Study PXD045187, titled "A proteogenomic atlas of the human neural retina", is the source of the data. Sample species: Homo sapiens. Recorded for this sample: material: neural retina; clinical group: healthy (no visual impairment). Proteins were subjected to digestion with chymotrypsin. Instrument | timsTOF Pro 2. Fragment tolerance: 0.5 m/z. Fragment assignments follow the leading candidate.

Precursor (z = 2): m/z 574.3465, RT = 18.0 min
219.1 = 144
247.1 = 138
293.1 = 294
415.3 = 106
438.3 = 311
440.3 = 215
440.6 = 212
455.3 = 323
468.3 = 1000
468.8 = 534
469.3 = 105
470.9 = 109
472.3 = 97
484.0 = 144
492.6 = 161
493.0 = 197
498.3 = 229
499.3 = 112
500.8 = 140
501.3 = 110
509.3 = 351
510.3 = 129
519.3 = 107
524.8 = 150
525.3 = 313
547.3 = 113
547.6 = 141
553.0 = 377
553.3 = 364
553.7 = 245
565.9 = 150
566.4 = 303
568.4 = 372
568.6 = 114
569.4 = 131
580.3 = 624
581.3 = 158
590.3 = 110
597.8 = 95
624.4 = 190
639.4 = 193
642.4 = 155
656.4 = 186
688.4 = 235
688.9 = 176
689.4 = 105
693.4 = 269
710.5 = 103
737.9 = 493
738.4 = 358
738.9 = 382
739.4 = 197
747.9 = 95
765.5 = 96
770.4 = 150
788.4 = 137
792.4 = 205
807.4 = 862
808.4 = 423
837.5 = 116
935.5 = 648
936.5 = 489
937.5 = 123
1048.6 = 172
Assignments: 438.3 y4, 509.3 y5 +A, 580.3 y6 +A, 693.4 y7 +I, 807.4 y8 +N, 935.5 y9 +K, 468.3 y9^2+, 1048.6 y10 +L, 524.8 y10^2+, 455.3 b4, 568.4 b5 +I, 639.4 b6 +A, 710.5 b7 +A, 837.5 b9-NH3, 510.3 y5 13C, 581.3 y6 13C, 808.4 y8 13C, 936.5 y9 13C
Putative peptide: VLKNIAASGKF 99%
Backbone bonds with an ion: 7 of 10; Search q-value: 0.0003; Source protein: Glycogen phosphorylase, liver form (PYGL, P06737); Taxon: Homo sapiens; Neutral mass: 1146.678 Da